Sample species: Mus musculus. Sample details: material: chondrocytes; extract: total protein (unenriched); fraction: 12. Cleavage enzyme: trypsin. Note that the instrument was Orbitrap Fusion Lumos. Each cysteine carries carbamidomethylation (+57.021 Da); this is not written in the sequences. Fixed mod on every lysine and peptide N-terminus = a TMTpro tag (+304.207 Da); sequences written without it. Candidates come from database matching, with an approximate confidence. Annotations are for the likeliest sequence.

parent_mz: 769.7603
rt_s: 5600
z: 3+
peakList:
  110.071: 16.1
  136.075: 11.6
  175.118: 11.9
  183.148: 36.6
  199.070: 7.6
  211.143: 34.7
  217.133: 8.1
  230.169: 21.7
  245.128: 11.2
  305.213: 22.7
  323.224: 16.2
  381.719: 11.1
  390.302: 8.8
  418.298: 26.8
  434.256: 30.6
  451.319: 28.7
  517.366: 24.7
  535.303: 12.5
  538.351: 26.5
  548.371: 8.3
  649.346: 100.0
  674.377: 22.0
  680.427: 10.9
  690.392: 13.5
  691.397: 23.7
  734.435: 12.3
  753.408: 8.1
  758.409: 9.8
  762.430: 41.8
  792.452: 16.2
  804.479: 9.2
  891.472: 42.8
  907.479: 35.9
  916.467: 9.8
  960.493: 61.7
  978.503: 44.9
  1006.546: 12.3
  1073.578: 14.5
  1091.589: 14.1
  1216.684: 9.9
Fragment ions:
| m/z | ion |
|---|---|
| 451.319 | y1 |
| 538.351 | y2 |
| 792.452 | y4 |
| 907.479 | y5 |
| 1006.546 | y6 |
| 1216.684 | y8 |
| 434.256 | b1 |
| 535.303 | b2 |
| 649.346 | b3 |
| 762.430 | b4 |
| 891.472 | b5 |
| 978.503 | b6 |
| 1091.589 | b7 |
| 674.377 | y3-17 |
| 960.493 | b6-18 |
| 1073.578 | b7-18 |
| 734.435 | a4 |
| 183.148 | int LP-28 |
| 211.143 | int LP |
| 110.071 | Imm-H |
| 305.213 | cleaved tag |
Proposed peptide: ETNLESLPLVDTH[+15.9949]SK
Est. probability: 75%